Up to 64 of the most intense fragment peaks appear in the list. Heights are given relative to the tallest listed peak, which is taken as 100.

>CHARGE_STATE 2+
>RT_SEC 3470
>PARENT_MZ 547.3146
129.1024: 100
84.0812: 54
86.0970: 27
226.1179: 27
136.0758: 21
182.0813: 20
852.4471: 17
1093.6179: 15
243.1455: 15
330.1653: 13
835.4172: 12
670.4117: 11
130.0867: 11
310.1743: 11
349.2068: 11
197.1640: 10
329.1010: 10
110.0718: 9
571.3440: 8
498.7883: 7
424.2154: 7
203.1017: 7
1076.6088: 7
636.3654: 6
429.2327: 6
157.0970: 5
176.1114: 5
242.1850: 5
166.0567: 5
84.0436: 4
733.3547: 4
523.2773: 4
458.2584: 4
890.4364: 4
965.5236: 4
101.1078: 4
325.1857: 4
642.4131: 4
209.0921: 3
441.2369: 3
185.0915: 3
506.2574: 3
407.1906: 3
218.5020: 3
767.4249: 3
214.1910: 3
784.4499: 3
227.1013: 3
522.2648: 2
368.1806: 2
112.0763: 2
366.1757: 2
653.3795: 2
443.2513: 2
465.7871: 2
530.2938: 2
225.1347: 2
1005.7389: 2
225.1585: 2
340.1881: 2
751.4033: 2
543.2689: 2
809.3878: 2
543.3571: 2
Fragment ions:
y1: 182.0813
y2: 310.1743
y3: 424.2154
y4: 523.2773
y5: 636.3654
y6: 751.4033
y7: 852.4471
y8: 965.5236
b2: 242.1850
b4: 458.2584
b5: 571.3440
b6: 670.4117
b7: 784.4499
y3-NH3: 407.1906
y4-NH3: 506.2574
y7-NH3: 835.4172
b2-NH3: 225.1585
b4-NH3: 441.2369
b6-NH3: 653.3795
b7-NH3: 767.4249
a1: 101.1078
a2: 214.1910
a6: 642.4131
precursor: 1093.6179
int ITD: 330.1653
int TDIV: 429.2327
immonium K-NH3: 84.0812
immonium L/I: 86.0970
immonium Y: 136.0758
Best hit: KITDIVNKY
Probability: 99%
PTMs: none
Precursor mass error: -3.0 ppm
Bond coverage: 8 of 8
Protein: Ral GTPase-activating protein subunit beta (RALGAPB, Q86X10)
Taxon: Homo sapiens

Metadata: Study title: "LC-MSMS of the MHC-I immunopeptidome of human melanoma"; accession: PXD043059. Sample: Homo sapiens. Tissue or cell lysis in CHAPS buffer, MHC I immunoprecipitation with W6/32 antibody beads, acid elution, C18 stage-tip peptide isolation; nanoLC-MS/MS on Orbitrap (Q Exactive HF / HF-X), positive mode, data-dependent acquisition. The sample: extract: MHC class I immunoprecipitated peptides. The peptides were analyzed without enzymatic digestion.